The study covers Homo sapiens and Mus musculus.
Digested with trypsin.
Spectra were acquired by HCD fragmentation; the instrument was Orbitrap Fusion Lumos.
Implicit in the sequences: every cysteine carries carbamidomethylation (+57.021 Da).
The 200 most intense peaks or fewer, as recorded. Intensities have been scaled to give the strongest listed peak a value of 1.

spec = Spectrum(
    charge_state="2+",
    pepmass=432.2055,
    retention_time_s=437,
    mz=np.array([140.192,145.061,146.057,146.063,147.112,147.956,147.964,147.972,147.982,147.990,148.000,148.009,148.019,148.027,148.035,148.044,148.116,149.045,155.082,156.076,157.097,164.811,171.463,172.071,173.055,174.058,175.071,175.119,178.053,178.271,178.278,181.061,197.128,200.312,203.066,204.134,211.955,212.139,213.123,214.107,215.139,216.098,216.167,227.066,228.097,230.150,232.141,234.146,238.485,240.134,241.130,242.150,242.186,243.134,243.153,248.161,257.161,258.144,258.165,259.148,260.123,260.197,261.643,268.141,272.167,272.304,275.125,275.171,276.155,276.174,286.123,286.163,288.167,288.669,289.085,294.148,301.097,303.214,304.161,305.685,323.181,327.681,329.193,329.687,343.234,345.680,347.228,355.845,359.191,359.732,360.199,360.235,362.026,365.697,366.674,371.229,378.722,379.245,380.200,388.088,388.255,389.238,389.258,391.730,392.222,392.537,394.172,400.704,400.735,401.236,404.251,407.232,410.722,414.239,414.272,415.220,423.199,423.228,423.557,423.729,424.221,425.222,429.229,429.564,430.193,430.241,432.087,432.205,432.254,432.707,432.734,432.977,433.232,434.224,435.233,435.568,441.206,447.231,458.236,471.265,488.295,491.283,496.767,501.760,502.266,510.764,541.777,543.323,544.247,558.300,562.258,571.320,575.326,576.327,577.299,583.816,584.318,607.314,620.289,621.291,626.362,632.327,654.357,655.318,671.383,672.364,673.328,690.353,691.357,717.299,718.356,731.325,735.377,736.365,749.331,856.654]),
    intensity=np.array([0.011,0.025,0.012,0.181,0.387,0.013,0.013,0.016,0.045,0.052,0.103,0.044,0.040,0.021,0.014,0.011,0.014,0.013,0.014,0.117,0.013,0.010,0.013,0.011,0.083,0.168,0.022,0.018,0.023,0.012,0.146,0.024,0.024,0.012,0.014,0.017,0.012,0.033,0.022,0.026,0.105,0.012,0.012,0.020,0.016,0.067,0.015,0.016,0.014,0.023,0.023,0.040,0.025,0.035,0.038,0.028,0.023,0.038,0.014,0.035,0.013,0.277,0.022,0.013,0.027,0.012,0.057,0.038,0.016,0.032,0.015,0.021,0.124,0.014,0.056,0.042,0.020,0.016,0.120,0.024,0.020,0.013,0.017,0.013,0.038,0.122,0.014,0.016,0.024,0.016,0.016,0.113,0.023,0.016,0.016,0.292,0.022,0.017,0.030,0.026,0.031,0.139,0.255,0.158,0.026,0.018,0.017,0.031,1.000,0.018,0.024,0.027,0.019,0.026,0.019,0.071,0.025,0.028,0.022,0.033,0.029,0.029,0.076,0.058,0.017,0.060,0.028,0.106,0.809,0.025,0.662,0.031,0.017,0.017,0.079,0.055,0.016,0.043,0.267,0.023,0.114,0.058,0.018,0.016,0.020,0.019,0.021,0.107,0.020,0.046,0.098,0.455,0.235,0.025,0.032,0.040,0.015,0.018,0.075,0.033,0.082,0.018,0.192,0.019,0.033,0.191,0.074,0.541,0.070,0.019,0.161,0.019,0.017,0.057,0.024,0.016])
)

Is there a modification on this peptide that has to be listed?
Yes, it is modified: acetylation on the N-terminus.

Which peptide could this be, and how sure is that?
(ac)-MDSQGRK
Conf.: confident, 99%
Other candidates: none close

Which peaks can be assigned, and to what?
690.353 y(6)+, 147.112 y(1)+, 575.326 y(5)+, 146.063 a(1)+, 174.058 b(1)+, 288.167 y(5)++, 345.680 y(6)++, 488.295 y(4)+, 360.235 y(3)+, 432.205 parent++, 673.328 y(6)-NH3+, 691.357 y(6)+ iso1, 289.085 b(2)+, 558.300 y(5)-NH3+, 423.199 parent-H2O++, 576.327 y(5)+ iso1, 432.707 parent++ iso1, 471.265 y(4)-NH3+, 717.299 b(6)+, 303.214 y(2)+, 288.669 y(5)++ iso1
Likely interfering peptide: TRAELM(ox)K (2+, m/z 432.73): 294.148 y(2)+, 329.193 b(3)+, 407.232 y(3)+, 458.236 b(4)+, 571.320 b(5)+, 607.314 y(5)+, 718.356 b(6)+